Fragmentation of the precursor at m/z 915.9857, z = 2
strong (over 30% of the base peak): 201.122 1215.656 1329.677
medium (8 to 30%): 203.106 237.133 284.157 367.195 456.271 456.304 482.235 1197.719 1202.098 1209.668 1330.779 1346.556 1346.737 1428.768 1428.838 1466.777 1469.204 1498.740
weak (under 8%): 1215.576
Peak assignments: y10 1215.656; y11 +N 1329.677; y12 +V 1428.768; b2 +TV 201.122; b3-H2O 284.157; b13-H2O 1498.740
Ranked matches:
1) TVTTVNPEWLVEFAPK (confidence 90%)
PTMs: none; Formula: C86H131N19O25; Mass error: +0.3 ppm; Intensity explained: 52%; Backbone bonds with an ion: 4 of 15; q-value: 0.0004; Precursor neutral mass: 1829.957 Da; Order not shown by the fragments: T1-V2, P7-K16

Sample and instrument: Conditions of this sample: organism: Schwanniomyces etchellsii; strain: CECT 11406; material: yeast cells. The digest was prepared with trypsin. Spectra from TripleTOF 6600+.